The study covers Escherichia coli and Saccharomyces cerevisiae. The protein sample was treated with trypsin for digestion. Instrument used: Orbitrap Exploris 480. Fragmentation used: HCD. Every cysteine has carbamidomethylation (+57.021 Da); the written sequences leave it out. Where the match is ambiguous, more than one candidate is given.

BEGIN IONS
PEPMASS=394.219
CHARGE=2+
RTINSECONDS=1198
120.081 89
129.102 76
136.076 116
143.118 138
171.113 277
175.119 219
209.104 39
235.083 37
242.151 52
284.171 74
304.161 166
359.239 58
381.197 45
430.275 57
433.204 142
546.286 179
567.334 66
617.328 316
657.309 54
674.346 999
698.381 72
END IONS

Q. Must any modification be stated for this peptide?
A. Nope.

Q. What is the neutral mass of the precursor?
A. The neutral mass is 786.423 Da, from (m/z − 1.00728) × 2.

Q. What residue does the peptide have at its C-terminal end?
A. It is arginine (R).

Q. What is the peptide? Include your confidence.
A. LGALEER
Assignment confidence: 99%

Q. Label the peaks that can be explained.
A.
a2+	143.118
b2+	171.113
y1+	175.119
b3+	242.151
y2+	304.161
y3+	433.204
y4+	546.286
y5+	617.328
y6+	674.346

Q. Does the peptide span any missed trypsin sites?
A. There are none.

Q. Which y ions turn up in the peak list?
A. y1, y2, y3, y4, y5 and y6.